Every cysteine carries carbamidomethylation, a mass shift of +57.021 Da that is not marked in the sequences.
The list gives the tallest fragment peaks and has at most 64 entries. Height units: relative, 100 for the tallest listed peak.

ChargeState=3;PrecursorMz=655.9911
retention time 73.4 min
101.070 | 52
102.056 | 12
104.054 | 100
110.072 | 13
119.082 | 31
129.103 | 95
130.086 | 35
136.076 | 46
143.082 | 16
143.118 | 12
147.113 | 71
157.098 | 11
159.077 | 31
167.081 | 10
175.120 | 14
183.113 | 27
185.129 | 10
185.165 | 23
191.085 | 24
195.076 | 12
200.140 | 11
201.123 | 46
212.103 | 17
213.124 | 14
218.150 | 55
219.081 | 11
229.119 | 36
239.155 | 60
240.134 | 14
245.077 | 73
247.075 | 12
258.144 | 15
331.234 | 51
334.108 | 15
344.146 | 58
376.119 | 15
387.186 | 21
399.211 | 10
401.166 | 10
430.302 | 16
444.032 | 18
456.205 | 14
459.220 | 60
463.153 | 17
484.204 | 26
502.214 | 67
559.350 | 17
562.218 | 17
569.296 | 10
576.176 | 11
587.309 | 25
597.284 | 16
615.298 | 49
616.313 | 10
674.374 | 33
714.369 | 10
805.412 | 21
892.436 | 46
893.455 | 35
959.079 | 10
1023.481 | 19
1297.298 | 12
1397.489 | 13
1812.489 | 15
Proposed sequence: TGVEDIVTQMSMDEVLAK
Certainty: confident
Competing matches: none
Precursor error: +4.1 ppm
Matched intensity: 69%
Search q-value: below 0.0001
Protein match: D-lactate dehydrogenase (HMPREF9195_01426, A0AA87NM46)
Position in protein: 181-198
Neutral mass: 1964.951 Da
Order taken from the database: T1-G2, T8-Q9
Annotation: Q immonium (101.070), E immonium (102.056), M immonium (104.054), y1-H2O (129.103), y1-NH3 (130.086), y1 (147.113), internal-GV (157.098), b2 (159.077), internal-LA (185.129), internal-MS-CO (191.085), y2-H2O (200.140), y2-NH3 (201.123), y2 (218.150), internal-MS (219.081), internal-VE (229.119), b3-H2O (240.134), internal-ED (245.077), internal-MD (247.075), b3 (258.144), y3 (331.234), internal-SMD (334.108), internal-VED (344.146), internal-MDE (376.119), b4 (387.186), internal-GVED (401.166), y4 (430.302), internal-SMDE (463.153), b5-H2O (484.204), b5 (502.214), y5 (559.350), b6-H2O (597.284), b6 (615.298), y6 (674.374), b7 (714.369), y7 (805.412), y8 (892.436), y9 (1023.481)

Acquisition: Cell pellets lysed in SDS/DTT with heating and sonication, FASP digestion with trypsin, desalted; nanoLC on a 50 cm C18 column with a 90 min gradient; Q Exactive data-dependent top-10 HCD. The sample: material: cell pellet. The sample was digested using trypsin. Instrument for these spectra: Q Exactive.